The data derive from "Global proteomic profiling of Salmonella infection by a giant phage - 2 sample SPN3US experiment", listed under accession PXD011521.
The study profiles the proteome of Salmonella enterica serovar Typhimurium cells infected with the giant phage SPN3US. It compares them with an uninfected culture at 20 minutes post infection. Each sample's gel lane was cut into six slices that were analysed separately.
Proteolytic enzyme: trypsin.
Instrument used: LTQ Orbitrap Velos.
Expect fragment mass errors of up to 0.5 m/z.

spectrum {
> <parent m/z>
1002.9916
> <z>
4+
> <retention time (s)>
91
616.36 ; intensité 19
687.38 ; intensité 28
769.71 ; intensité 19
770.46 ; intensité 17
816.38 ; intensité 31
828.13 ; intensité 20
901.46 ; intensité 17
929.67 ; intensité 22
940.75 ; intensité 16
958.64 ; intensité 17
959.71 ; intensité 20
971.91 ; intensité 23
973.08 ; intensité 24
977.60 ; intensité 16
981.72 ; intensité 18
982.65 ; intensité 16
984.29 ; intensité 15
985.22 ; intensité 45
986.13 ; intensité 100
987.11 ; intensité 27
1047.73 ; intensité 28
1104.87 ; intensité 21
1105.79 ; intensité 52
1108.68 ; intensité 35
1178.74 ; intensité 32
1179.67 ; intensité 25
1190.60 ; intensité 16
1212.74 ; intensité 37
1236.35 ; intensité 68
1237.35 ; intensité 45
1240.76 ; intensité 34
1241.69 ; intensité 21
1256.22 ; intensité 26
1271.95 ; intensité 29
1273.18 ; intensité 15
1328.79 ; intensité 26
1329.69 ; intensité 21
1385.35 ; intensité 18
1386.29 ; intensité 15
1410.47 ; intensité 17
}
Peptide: AIQLH(ox)PLVC(cam)AAYNADFDGDQM(ox)AVHVPLTLEAQLEAR
Certainty: very low, 15%
Competing matches: AIQLHP(ox)LVC(cam)AAYNADFDGDQM(ox)AVHVPLTLEAQLEAR (very low, 15%)
Annotation (best match): [(616.36, "y5"), (687.38, "y6"), (816.38, "y7"), (929.67, "y8"), (1240.76, "y11"), (1047.73, "y19 2+"), (1178.74, "y21 2+"), (1236.35, "y22 2+"), (1271.95, "y23 2+"), (1328.79, "y24 2+"), (1410.47, "y25 2+"), (940.75, "y25 3+"), (1190.60, "b11"), (958.64, "b17 2+"), (1108.68, "b20 2+"), (1385.35, "b25 2+"), (1212.74, "b33 3+"), (1241.69, "y11 isotope")]